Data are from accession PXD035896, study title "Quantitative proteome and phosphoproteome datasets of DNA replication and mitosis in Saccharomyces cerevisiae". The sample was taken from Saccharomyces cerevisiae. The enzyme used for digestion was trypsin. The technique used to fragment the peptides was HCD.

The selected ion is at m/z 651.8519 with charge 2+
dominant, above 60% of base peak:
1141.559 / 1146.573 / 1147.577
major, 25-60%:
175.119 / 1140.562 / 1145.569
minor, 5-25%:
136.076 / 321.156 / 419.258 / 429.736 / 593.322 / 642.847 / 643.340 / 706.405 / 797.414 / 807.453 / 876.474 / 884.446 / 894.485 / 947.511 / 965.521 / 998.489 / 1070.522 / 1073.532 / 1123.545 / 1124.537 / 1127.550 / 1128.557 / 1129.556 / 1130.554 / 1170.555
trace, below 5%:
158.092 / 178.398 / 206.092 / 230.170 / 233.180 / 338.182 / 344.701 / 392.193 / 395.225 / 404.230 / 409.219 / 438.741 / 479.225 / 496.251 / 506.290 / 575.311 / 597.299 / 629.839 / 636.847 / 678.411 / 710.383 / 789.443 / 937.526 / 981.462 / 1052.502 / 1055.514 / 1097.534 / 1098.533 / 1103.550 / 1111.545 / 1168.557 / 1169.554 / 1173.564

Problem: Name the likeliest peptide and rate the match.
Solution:
1. (tmtpro)-NSSLTSAYR - 99%

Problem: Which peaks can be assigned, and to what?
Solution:
ion	m/z
imm Y	136.076
y1-NH3	158.092
y1	175.119
y2-NH3	321.156
y2	338.182
y3-NH3	392.193
y3	409.219
b1	419.258
y4-NH3	479.225
y4	496.251
b2	506.290
b3-H2O	575.311
b3	593.322
y5	597.299
parent-H2O^2+	642.847
parent-NH3^2+	643.340
a4	678.411
b4	706.405
y6	710.383
b5-H2O	789.443
y7	797.414
b5	807.453
b6-H2O	876.474
y8	884.446
b6	894.485
a7	937.526
b7-H2O	947.511
b7	965.521

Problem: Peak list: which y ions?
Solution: y1, y2, y3, y4, y5, y6, y7 and y8.

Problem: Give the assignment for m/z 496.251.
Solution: The annotation at m/z 496.251 is y4, which stands for the last 4 residues (SAYR), charge 1+.